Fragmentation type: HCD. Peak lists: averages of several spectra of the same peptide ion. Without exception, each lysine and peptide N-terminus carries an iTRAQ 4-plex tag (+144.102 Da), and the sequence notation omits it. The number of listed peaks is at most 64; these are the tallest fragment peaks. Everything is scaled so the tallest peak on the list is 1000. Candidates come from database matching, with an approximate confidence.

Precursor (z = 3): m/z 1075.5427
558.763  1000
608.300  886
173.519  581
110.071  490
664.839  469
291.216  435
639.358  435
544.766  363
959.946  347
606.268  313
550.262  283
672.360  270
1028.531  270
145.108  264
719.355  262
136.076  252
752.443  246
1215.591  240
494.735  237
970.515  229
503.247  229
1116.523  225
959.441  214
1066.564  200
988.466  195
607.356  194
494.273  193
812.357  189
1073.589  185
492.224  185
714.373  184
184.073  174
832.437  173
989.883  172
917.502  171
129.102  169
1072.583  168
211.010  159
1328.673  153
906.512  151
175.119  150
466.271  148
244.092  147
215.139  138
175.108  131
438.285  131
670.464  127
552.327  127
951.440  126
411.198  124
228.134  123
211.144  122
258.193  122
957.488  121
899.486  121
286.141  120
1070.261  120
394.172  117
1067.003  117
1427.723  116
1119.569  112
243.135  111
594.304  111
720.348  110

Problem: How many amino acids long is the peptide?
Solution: 26 residues.

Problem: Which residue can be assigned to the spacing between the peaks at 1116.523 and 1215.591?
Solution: The gap equals 99.068 and corresponds to valine (V), which has a residue mass of 99.068.

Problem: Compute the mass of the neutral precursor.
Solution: Evaluating 3 × (m/z − 1.00728) gives 3223.606 Da.

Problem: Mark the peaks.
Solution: 291.216 is y1 +K | 438.285 is y2 +F | 552.327 is y3 +N | 639.358 is y4 +S | 752.443 is y5 +L | 899.486 is y6 +M(ox) | 970.515 is y7 +A | 672.360 is b4 | 988.466 is b7 +SND | 494.735 is b7(2+) | 1116.523 is b8 +Q | 558.763 is b8(2+) | 1215.591 is b9 +V | 608.300 is b9(2+) | 1328.673 is b10 +L | 664.839 is b10(2+) | 714.373 is b11(2+) +V | 906.512 is y7-CH4SO | 1066.564 is y8-NH3 | 228.134 is NI internal | 244.092 is DQ internal | 286.141 is IGD internal | 110.071 is immonium H | 136.076 is immonium Y | 145.108 is whole tag

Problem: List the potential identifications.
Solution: HYNISNDQVLVIGDAENDIAM(ox)LSNFK
P(correct): 99%

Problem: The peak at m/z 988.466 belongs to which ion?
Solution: The peak at m/z 988.466 belongs to b7, i.e. the first 7 residues (HYNISND), charge 1+.

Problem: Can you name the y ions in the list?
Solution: y1, y2, y3, y4, y5, y6 and y7.